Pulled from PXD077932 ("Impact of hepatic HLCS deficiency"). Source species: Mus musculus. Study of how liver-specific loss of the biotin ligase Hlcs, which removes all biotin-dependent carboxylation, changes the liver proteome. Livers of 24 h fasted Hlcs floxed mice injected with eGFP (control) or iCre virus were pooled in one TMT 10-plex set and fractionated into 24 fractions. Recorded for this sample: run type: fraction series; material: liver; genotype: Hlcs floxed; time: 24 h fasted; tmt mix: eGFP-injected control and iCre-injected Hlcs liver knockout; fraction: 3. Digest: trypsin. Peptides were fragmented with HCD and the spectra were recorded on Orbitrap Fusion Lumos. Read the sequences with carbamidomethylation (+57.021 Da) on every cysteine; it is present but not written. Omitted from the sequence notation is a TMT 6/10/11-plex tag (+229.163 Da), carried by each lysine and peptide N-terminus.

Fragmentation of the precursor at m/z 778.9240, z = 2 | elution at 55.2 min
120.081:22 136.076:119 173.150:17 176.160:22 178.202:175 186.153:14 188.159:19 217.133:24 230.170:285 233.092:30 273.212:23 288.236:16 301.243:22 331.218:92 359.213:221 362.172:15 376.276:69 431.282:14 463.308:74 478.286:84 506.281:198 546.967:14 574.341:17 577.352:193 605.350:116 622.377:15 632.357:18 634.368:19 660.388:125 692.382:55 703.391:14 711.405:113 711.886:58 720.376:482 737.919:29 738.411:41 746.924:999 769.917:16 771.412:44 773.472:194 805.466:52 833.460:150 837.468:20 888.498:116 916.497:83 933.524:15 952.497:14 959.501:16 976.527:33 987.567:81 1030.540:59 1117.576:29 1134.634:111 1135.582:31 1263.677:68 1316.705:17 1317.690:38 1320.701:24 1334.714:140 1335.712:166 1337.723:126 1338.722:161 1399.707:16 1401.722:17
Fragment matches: 376.276 (y1), 463.308 (y2), 577.352 (y3), 837.468 (y5), 952.497 (y6), 359.213 (b1), 506.281 (b2), 605.350 (b3), 720.376 (b4), 833.460 (b5), 660.388 (y4-CH4SO), 773.472 (y5-CH4SO), 888.498 (y6-CH4SO), 987.567 (y7-CH4SO), 1134.634 (y8-CH4SO), 916.497 (b6-CH4SO), 1030.540 (b7-CH4SO), 1117.576 (b8-CH4SO), 331.218 (a1), 478.286 (a2), 692.382 (a4), 805.466 (a5), 746.924 (p-CH4SO^2), 769.917 (p-H2O^2), 362.172 (internal FVD), 120.081 (imm F), 230.170 (whole tag)
Peptide: EFVDLM[Oxidation]NSK (confidence 99%)
Modified residues: oxidation on M6 | Elemental formula: C63[13C]8H115N13[15N]2O21S | Monoisotopic mass: 1555.8322 Da | Matched intensity: 69% | Backbone bonds with an ion: 8 of 8 | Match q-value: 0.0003 | Taxon: Mus musculus